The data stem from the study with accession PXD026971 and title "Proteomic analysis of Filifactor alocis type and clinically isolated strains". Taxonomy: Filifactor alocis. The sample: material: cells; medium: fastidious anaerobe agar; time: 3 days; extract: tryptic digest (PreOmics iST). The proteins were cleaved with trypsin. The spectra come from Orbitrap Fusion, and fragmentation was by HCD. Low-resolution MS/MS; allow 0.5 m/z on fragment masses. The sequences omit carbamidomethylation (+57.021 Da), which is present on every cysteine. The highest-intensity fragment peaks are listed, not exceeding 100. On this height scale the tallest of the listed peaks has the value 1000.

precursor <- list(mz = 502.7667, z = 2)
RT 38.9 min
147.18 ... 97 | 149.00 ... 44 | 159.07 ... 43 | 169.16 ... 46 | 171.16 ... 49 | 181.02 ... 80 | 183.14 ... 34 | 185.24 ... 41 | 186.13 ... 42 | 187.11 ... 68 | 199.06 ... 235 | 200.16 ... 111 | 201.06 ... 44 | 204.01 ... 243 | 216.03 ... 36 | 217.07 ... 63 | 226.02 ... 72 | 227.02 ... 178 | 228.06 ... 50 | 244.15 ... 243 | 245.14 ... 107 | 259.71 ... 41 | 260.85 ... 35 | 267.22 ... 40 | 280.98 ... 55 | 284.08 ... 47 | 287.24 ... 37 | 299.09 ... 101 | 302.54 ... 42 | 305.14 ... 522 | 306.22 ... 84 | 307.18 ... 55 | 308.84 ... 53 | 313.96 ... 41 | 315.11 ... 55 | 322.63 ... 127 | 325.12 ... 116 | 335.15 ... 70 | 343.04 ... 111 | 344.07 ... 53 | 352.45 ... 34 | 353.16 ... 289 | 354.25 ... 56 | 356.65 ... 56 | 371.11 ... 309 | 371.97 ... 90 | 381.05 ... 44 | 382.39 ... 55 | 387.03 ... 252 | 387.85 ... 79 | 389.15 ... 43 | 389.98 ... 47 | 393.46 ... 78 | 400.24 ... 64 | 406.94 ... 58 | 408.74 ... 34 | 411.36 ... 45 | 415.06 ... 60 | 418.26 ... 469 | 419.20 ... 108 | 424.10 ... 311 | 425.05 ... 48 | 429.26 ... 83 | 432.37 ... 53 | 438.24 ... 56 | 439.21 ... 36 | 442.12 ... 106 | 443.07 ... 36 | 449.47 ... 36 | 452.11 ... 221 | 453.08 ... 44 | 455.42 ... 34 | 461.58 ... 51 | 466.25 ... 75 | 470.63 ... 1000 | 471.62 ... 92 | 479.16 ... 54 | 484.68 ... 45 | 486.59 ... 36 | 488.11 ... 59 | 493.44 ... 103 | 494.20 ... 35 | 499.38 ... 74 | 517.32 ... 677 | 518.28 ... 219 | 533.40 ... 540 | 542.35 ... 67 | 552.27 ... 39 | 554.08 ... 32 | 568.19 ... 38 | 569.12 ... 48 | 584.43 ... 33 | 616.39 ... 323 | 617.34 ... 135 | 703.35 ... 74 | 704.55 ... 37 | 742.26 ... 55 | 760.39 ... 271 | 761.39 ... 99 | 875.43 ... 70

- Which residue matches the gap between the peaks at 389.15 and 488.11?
  The two peaks differ by 98.96; this matches valine (V), residue mass 99.07.

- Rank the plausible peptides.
  1. EDGSVVLTGK, almost certain, 99%

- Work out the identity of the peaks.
  147.18 → y1
186.13 → y2-H2O
187.11 → y2-NH3
204.01 → y2
217.07 → a2
227.02 → b2-H2O
284.08 → b3-H2O
305.14 → y3
371.11 → b4-H2O
371.97 → b4-H2O iso1
389.15 → b4
400.24 → y4-H2O
418.26 → y4
419.20 → y4 iso1
429.26 → y9-H2O^2
488.11 → b5
517.32 → y5
518.28 → y5 iso1
616.39 → y6
617.34 → y6 iso1
703.35 → y7
704.55 → y7 iso1
760.39 → y8
761.39 → y8 iso1
875.43 → y9